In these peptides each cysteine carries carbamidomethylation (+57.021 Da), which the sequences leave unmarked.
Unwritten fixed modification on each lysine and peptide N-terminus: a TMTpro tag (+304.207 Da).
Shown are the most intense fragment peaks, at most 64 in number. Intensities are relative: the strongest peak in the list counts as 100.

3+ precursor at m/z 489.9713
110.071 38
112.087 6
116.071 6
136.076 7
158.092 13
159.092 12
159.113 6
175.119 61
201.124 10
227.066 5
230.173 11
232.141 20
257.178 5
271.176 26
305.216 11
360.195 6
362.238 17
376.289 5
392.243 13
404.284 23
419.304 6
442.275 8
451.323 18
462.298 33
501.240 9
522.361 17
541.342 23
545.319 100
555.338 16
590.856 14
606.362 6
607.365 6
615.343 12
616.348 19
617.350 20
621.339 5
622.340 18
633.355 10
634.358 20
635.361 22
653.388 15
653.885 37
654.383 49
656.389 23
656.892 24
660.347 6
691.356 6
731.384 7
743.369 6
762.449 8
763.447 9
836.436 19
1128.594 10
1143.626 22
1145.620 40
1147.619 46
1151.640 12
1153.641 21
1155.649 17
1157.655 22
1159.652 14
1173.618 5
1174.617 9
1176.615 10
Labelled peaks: y1 at 175.119 | y4 at 545.319 | y5 at 660.347 | y6 at 731.384 | b3²⁺ at 462.298 | b4²⁺ at 555.338 | b5²⁺ at 590.856 | y1-NH3 at 158.092 | y2-NH3 at 271.176 | immonium R-NH3 at 112.087 | immonium W at 159.092 | whole tag at 305.216
Top hit: KADWALR
Confidence: 99%
Calculated monoisotopic mass: 1466.8855 Da; Bonds covered: 6 of 6; Order taken from the database: none

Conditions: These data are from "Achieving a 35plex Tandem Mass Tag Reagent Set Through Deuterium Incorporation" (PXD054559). Sample origin: Homo sapiens. Sample conditions: material: cells. Proteins were subjected to digestion with trypsin. Fragmented using HCD.